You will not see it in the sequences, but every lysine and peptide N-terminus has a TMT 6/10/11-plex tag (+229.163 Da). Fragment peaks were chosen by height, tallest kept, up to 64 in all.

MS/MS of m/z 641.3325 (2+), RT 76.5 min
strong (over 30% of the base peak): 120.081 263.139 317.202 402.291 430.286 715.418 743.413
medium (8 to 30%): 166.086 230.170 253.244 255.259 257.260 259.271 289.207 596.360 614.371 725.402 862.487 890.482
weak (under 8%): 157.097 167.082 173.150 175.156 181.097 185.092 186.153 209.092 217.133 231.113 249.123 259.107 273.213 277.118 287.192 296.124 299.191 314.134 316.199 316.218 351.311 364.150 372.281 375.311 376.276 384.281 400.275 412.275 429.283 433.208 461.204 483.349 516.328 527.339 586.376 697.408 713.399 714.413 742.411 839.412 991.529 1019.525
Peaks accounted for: {"120.081": "imm(F)", "157.097": "int PS-CO", "166.086": "y1", "167.082": "int PS-H2O", "185.092": "int PS", "230.170": "tag ion", "249.123": "int EF-CO", "259.107": "int EF-H2O", "263.139": "y2", "277.118": "int EF", "289.207": "a1", "296.124": "int PSE-H2O", "314.134": "int PSE", "317.202": "b1", "364.150": "int SEF", "402.291": "a2", "412.275": "b2-H2O", "430.286": "b2", "461.204": "int PSEF", "527.339": "b3", "586.376": "a4", "596.360": "b4-H2O", "614.371": "b4", "715.418": "a5", "725.402": "b5-H2O", "743.413": "b5", "862.487": "a6", "890.482": "b6", "991.529": "a7", "1019.525": "b7"}
Putative peptide: SLPSEFEPF
Est. probability: 99%
Modifications: only the fixed ones | Formula: C58[13C]4H89N10[15N]O18 | Calculated monoisotopic mass: 1280.6492 Da | Precursor mass error: +1.0 ppm | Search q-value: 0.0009 | Observed mass: 1280.650 Da | Cleavage: one end was not made by the enzyme | Residues whose order the peaks leave open: none

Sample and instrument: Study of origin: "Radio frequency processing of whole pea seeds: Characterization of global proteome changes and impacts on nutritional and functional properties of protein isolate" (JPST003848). Taxonomy: Lathyrus oleraceus subsp. oleraceus. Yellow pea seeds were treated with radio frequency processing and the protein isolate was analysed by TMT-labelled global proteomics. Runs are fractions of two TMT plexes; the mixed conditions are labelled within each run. Sample details: material: seed protein isolate. Proteolytic enzyme: trypsin. The experiment used Q Exactive as its mass spectrometer.